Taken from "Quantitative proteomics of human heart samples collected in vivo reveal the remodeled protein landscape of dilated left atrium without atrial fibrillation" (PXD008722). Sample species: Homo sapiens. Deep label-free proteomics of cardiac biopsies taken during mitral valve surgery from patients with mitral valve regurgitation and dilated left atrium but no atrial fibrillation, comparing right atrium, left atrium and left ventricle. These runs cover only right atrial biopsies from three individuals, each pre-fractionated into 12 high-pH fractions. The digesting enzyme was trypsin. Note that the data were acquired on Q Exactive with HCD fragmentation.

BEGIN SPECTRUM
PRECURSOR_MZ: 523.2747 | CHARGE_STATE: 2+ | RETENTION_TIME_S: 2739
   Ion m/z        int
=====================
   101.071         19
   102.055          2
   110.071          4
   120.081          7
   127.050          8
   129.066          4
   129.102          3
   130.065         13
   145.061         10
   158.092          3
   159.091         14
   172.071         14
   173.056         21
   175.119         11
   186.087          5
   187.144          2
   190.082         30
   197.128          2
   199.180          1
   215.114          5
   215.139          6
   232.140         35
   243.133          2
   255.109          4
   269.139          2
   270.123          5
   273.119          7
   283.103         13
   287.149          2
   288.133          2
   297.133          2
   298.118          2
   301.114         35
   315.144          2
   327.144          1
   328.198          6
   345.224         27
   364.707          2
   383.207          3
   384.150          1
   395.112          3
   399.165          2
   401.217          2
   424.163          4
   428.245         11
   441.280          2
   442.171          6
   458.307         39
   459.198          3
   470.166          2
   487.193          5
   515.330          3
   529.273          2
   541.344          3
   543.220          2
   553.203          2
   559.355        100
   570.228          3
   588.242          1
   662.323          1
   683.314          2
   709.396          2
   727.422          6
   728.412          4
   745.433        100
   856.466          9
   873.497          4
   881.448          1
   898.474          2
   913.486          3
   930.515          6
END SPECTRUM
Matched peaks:
m/z 101.07: imm. Q
m/z 145.06: a2
m/z 158.09: y1-NH3
m/z 159.09: imm. W
m/z 173.06: b2
m/z 175.12: y1
m/z 186.09: int GQ
m/z 187.14: int TL-CO
m/z 197.13: int TL-H2O
m/z 215.11: y2-NH3
m/z 215.14: int TL
m/z 232.14: y2
m/z 270.12: int WT-H2O
m/z 273.12: a3
m/z 283.10: b3-H2O
m/z 287.15: int QW-CO
m/z 288.13: int WT
m/z 301.11: b3
m/z 315.14: int QW
m/z 328.20: y3-NH3
m/z 345.22: y3
m/z 364.71: y6-NH3(2+)
m/z 383.21: int WTL-H2O
m/z 401.22: int WTL
m/z 428.25: y7-H2O(2+)
m/z 441.28: y4-NH3
m/z 458.31: y4
m/z 459.20: a4
m/z 470.17: b4-NH3
m/z 487.19: b4
m/z 529.27: int QWTL
m/z 541.34: y5-H2O
m/z 559.36: y5
m/z 570.23: b5-H2O
m/z 588.24: b5
m/z 683.31: b6-H2O
m/z 727.42: y6-H2O
m/z 728.41: y6-NH3
m/z 745.43: y6
m/z 856.47: y7-NH3
m/z 873.50: y7
m/z 913.49: y8-NH3
m/z 930.52: y8
ID: N(deam)GQWTLIGR (99%)
Modified residues: deamidation on N1
Molecular formula: C46H72N14O14
Calculated monoisotopic mass: 1044.5352 Da
Mass error: -0.4 ppm
Share of listed intensity explained: 81%
Source protein: Peptidyl-glycine alpha-amidating monooxygenase (PAM, P19021)
Protein positions: 252-260
Protein's organism: Homo sapiens
Precursor neutral mass: 1044.535 Da
Residues the ladder does not order: none